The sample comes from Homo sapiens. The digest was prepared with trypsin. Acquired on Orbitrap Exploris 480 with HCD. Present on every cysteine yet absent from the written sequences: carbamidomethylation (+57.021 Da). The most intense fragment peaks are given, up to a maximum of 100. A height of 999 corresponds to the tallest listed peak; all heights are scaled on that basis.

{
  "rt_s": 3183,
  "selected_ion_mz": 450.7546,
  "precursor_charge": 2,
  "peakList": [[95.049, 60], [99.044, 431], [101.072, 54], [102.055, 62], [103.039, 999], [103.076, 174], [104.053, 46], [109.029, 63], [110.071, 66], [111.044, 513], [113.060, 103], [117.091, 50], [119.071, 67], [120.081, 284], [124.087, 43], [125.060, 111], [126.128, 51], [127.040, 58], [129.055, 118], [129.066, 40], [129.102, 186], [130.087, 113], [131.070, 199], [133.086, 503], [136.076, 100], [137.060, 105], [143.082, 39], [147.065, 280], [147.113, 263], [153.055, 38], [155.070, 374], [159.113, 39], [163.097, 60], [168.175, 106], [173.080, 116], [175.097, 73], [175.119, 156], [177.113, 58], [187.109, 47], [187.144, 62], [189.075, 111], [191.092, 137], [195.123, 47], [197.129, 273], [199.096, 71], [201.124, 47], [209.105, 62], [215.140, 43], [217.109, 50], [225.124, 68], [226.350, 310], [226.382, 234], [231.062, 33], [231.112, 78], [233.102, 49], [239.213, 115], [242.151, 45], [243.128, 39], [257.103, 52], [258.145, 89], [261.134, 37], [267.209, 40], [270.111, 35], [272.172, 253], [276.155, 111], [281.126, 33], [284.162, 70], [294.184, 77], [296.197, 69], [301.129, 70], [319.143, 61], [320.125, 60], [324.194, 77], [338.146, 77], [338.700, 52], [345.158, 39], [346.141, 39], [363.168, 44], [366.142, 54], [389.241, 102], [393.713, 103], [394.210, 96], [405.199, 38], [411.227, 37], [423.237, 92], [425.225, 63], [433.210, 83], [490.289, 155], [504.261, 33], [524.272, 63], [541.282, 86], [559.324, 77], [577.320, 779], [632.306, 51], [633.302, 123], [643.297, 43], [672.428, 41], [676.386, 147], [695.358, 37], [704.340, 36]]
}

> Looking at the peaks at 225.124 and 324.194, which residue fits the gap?
For a gap of 99.070, the match is valine (V), with residue mass 99.068.

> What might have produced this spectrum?
[-17.0265]-QLVSTLEK (prob. 0.99)

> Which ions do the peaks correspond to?
  147.113 y1 +K
  276.155 y2 +E
  389.241 y3 +L
  490.289 y4 +T
  577.320 y5 +S
  676.386 y6 +V
  338.700 y6(2+)
  225.124 b2 +[-17.0265]-QL
  324.194 b3 +V
  411.227 b4 +S
  129.102 y1-H2O
  130.087 y1-NH3
  258.145 y2-H2O
  197.129 a2
  296.197 a3
  101.072 immonium Q
  102.055 immonium E

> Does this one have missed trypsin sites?
No.

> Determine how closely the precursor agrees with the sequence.
theoretical_mz=450.7555; error=-1.9 ppm.

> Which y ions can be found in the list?
y1, y2, y3, y4, y5 and y6.

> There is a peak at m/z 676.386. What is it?
m/z 676.386 is labelled y6, which refers to the last 6 residues (VSTLEK), charge 1+.